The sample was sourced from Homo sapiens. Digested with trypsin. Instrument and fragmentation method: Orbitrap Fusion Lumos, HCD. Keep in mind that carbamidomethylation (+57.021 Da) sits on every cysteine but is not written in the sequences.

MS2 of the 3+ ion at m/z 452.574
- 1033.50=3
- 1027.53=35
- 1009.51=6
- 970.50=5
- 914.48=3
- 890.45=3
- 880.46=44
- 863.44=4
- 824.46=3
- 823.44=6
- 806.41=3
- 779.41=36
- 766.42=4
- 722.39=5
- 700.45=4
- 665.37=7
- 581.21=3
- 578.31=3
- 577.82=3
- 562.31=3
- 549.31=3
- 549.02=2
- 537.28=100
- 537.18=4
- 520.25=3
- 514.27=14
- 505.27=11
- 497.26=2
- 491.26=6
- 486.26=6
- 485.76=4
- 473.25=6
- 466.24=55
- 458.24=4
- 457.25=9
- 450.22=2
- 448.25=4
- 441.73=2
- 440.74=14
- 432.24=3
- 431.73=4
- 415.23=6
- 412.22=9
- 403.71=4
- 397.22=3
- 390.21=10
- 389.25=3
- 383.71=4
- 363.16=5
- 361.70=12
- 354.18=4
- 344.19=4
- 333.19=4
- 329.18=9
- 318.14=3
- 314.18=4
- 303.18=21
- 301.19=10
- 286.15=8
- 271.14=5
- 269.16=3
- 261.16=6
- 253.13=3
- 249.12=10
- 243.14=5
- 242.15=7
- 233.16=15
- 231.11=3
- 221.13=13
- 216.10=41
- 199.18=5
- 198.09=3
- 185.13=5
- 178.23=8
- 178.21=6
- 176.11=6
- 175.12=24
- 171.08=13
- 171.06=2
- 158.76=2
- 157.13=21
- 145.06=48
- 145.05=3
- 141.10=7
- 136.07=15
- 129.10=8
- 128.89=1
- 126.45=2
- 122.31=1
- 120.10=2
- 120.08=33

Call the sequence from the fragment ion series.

Precursor at m/z 452.574 and 3+, hence neutral mass 1354.700 Da.

Beginning at water plus a proton (19.018), read the y ions from the C-terminus:
y1 175.12: +156.10 = R
y2 303.18: +128.06 = Q
y3 466.24: +163.06 = Y
y4 537.28: +71.04 = A
y? 779.41: +242.13 = perhaps E + L/I, or K + N (order unknown)
y? 880.46: +101.05 = T
y? 1027.53: +147.07 = F
Last y ion to MH+: 328.18 = an unresolved gap

b series, read from the N-terminus, starting from a proton (1.007):
b2 145.06: +144.05 = perhaps G + S (order unknown)
b3 216.10: +71.04 = A
b4 329.18: +113.08 = L/I

What the steps support is {144.05}ALFT{242.13}AYQR; they leave the rest open. Each L may be isoleucine.

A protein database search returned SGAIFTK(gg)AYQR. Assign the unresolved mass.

Gap 144.05 -> SG (144.053)
Gap 242.13 -> K(gg) (242.138)
Peptide mass: 1354.699 Da (calculated).

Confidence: almost certain
Peak labels: 120.08 [imm. F] | 136.07 [imm. Y] | 145.06 [b2] | 157.13 [internal-AI-CO] | 175.12 [y1] | 185.13 [internal-AI] | 198.09 [b3-H2O] | 216.10 [b3] | 221.13 [internal-FT-CO] | 231.11 [internal-FT-H2O] | 233.16 [internal-IF-CO] | 242.15 [internal-GAI] | 249.12 [internal-FT] | 261.16 [internal-IF] | 286.15 [y2-NH3] | 301.19 [a4] | 303.18 [y2] | 314.18 [internal-K(gg)A] | 329.18 [b4] | 344.19 [internal-TK(gg)] | 363.16 [internal-AYQ] | 390.21 [y5²⁺] | 415.23 [internal-TK(gg)A] | 431.73 [y6-H2O²⁺] | 440.74 [y6²⁺] | 458.24 [b5-H2O] | 466.24 [y3] | 473.25 [internal-FTK(gg)-H2O] | 491.26 [internal-FTK(gg)] | 505.27 [y7-H2O²⁺] | 514.27 [y7²⁺] | 520.25 [y4-NH3] | 537.28 [y4] | 779.41 [y5] | 863.44 [y6-NH3] | 880.46 [y6] | 1009.51 [y7-H2O] | 1027.53 [y7]